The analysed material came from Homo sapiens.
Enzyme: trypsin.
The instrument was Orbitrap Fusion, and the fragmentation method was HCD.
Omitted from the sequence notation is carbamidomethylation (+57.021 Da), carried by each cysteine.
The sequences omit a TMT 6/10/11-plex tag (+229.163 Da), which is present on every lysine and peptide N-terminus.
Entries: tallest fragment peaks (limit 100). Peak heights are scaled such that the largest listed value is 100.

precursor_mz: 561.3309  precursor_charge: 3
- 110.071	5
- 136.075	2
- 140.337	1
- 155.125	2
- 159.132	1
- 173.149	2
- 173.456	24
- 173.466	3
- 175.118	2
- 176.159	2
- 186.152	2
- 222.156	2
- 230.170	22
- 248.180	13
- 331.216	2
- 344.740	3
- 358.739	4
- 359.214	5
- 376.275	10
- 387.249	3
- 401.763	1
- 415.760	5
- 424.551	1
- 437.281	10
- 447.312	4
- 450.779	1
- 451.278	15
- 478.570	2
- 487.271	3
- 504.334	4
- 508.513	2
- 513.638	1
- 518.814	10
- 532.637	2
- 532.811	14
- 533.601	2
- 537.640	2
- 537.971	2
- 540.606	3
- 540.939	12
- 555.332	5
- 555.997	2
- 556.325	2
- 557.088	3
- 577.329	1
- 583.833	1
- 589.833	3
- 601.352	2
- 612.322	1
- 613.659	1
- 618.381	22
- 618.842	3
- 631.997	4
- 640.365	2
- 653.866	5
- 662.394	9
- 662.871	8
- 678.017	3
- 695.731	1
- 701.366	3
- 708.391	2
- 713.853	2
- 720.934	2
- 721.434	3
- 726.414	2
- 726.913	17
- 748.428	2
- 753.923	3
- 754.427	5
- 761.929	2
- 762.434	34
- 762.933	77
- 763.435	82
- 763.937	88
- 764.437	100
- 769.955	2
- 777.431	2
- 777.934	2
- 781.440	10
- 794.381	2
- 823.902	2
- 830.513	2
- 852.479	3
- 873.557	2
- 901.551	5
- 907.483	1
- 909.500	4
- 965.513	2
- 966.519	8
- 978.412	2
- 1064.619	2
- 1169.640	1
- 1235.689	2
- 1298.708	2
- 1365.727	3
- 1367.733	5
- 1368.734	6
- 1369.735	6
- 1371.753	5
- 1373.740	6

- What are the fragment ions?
  376.275 is y1 +K, 447.312 is y2 +A, 504.334 is y3 +G, 618.381 is y5 +GG, 781.440 is y6 +Y, 852.479 is y7 +A, 909.500 is y8 +G, 966.519 is y9 +G, 662.394 is y10 2+ +K, 359.214 is b1 +E, 358.739 is b2 2+ +K, 387.249 is b3 2+ +G, 830.513 is b4 +G, 415.760 is b4 2+, 901.551 is b5 +A, 451.278 is b5 2+, 1064.619 is b6 +Y, 532.811 is b6 2+, 589.833 is b8 2+ +GG, 1235.689 is b9 +G, 653.866 is b10 2+ +A, 601.352 is y5-NH3, 331.216 is a1, 873.557 is a5, 555.332 is precursor-H2O 3+, 136.075 is immonium Y, 230.170 is cleaved tag

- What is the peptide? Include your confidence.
  EKGGAYGGGAK - 0.99